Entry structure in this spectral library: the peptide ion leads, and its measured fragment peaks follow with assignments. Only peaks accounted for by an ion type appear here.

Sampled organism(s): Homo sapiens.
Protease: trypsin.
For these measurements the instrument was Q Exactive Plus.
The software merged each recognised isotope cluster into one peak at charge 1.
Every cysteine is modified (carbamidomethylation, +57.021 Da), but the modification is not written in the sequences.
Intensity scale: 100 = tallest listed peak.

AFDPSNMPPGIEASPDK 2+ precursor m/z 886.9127
129.102 (int. 4) y1-H2O
147.113 (int. 3) y1
191.118 (int. 3) a2
219.112 (int. 5) b2
281.124 (int. 6) internal PSN-H2O
299.134 (int. 19) internal PSN
334.136 (int. 2) b3
359.191 (int. 8) y3
414.160 (int. 2) internal DPSN
430.173 (int. 3) internal PSNM
446.223 (int. 3) y4
517.262 (int. 3) y5
646.300 (int. 4) y6
763.307 (int. 4) b7
913.458 (int. 15) y9
992.501 (int. 8) y10-H2O
1010.512 (int. 100) y10
1141.552 (int. 5) y11
ID confidence: 0.99

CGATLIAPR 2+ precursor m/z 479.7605
133.043 (int. 23) a1
141.102 (int. 2) internal AP-CO
145.097 (int. 1) internal AT-CO
155.081 (int. 2) internal AT-H2O
158.092 (int. 4) y1-NH3
169.097 (int. 2) internal AP
173.092 (int. 5) internal AT
175.119 (int. 22) y1
187.144 (int. 7) internal TL-CO
190.065 (int. 17) a2
197.128 (int. 3) internal TL-H2O
200.050 (int. 4) b2-H2O
212.103 (int. 3) internal GAT-H2O
215.139 (int. 7) internal TL
218.060 (int. 58) b2
230.114 (int. 4) internal GAT
255.145 (int. 48) y2-NH3
261.102 (int. 4) a3
271.086 (int. 3) b3-H2O
272.172 (int. 30) y2
289.096 (int. 68) b3
326.182 (int. 20) y3-NH3
328.222 (int. 4) internal TLI
343.209 (int. 61) y3
362.229 (int. 2) y7-H2O 2+
372.134 (int. 17) b4-H2O
390.144 (int. 6) b4
399.261 (int. 2) internal ATLI
456.293 (int. 94) y4
485.218 (int. 6) b5-H2O
569.377 (int. 73) y5
652.413 (int. 3) y6-H2O
670.425 (int. 100) y6
723.453 (int. 6) y7-H2O
741.462 (int. 57) y7
780.468 (int. 6) y8-H2O
798.482 (int. 53) y8
ID confidence: 0.99